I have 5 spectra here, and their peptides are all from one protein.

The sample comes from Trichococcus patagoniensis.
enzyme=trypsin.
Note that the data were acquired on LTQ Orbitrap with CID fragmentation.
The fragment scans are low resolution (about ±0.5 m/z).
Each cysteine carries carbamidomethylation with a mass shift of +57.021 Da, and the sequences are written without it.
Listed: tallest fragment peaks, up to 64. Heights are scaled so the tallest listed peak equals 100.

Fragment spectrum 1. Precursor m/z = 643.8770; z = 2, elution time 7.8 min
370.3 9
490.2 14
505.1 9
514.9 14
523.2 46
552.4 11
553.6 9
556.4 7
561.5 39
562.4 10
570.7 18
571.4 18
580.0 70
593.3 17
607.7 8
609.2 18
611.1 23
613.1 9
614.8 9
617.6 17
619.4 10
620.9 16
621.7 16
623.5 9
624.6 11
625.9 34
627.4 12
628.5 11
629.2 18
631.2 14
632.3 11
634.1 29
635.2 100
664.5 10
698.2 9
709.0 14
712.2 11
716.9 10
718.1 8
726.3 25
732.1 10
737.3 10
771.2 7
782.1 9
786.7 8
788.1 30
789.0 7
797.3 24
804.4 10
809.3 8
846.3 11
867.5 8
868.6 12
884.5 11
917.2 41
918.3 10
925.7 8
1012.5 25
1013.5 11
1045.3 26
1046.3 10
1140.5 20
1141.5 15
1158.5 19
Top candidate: KLKENIASQQK
Certainty: 99%
Fragment ions:
ion	m/z
b3	370.3
y4	490.2
y9^2+	523.2
y5	561.5
y5 M+1	562.4
y10^2+	580.0
b5	613.1
b6	726.3
y7-NH3	771.2
y7	788.1
y7 M+1	789.0
b7	797.3
b8-NH3	867.5
b8	884.5
y8	917.2
y8 M+1	918.3
b9	1012.5
b9 M+1	1013.5
y9	1045.3
y9 M+1	1046.3
b10	1140.5
b10 M+1	1141.5
y10	1158.5

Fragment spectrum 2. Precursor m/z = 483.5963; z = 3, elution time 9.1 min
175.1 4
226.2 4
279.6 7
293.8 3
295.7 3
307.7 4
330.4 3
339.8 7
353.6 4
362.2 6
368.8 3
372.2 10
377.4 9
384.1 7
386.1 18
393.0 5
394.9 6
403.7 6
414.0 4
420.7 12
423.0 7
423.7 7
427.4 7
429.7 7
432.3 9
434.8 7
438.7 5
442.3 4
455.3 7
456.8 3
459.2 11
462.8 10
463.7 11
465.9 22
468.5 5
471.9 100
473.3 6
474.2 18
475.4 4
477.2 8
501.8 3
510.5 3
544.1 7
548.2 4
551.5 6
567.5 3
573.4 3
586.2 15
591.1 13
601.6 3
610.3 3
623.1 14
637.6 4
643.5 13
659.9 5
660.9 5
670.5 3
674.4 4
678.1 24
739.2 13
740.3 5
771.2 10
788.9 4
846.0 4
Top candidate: TGKSVIGQSQTGTGK
Certainty: 99%
Fragment ions:
ion	m/z
y4	362.2
b8^2+	386.1
y8^2+	403.7
b9-H2O^2+	420.7
y9^2+	432.3
b6	586.2
y6	591.1
b13^2+	623.1
y14^2+	674.4
y7	678.1
b8	771.2

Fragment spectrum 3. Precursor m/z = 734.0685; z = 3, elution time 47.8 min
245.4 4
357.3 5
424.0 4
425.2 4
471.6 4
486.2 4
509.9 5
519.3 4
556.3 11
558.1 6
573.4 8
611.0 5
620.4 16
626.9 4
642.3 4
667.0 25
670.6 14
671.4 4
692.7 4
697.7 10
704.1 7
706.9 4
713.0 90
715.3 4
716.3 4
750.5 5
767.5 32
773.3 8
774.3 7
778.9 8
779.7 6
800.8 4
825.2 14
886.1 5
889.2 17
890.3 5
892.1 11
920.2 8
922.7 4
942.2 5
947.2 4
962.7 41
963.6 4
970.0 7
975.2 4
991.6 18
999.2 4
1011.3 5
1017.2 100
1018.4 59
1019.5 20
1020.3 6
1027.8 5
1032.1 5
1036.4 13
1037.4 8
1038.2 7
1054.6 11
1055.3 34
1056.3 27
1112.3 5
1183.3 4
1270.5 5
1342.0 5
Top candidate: M(+15.99)EFKDFQLKPFLLEAISK
Certainty: 99%
Fragment ions:
ion	m/z
b3	424.0
b7^2+	471.6
y10^2+	573.4
b5	667.0
y13^2+	767.5
y7	773.3
y14^2+	825.2
y15^2+	889.2
b14^2+	892.1
y8	920.2
b7	942.2
y16^2+	962.7
y9	1017.2
y9 M+1	1018.4
b8	1055.3
b8 M+1	1056.3
b9	1183.3

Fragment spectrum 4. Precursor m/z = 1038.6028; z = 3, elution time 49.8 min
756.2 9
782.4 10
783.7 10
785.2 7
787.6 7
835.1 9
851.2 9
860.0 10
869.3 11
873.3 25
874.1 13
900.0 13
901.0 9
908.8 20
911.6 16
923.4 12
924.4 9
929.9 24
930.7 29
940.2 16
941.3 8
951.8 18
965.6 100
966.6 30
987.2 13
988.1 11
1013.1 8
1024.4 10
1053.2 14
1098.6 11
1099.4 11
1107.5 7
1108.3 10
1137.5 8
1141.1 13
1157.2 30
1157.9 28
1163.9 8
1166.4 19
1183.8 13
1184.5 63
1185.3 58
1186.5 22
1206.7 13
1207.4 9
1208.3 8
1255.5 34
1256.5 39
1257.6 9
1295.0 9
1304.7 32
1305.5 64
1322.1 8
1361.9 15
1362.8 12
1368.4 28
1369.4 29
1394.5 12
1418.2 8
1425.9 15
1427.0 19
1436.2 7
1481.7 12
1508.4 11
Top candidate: YVENPVVVQLKPEHIIAPAIDNLLLSTK
Certainty: 99%
Fragment ions:
ion	m/z
b15^2+	873.3
b16^2+	929.9
b17^2+	965.6
y18^2+	987.2
y20^2+	1107.5
y21^2+	1157.2
y11	1184.5
y11 M+1	1185.3
y22^2+	1206.7
y12	1255.5
y23^2+	1256.5
y24^2+	1304.7
y25^2+	1361.9
y14	1481.7

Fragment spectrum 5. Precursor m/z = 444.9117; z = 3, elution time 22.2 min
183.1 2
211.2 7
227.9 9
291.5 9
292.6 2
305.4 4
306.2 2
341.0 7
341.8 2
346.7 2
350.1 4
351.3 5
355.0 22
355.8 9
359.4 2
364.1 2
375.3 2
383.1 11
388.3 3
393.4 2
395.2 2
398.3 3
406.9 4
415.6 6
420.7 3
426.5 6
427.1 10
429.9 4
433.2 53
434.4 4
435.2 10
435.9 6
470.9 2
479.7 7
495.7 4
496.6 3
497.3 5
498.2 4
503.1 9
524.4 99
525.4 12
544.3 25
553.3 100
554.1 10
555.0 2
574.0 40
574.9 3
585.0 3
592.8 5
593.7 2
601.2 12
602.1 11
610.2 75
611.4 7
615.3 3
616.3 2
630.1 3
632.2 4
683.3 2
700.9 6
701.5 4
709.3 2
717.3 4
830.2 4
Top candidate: LNFKEPTDIQK
Certainty: 99%
Fragment ions:
ion	m/z
b2	227.9
y8^2+	479.7
y4 or b4	503.1
y9-H2O^2+	544.3
y9^2+	553.3
y10-H2O^2+	601.2
y10^2+	610.2
b5	632.2

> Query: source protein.
DEAD-box ATP-dependent RNA helicase CshB (cshB, A0A2T5ILC8).

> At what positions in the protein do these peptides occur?
MEFKDFQLKPFLLEAISK (1-18), LNFKEPTDIQK (19-29), TGKSVIGQSQTGTGK (37-51), YVENPVVVQLKPEHIIAPAIDNLLLSTK (198-225), KLKENIASQQK (416-426).

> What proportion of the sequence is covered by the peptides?
Sequence coverage is 19% (83 of 438 residues).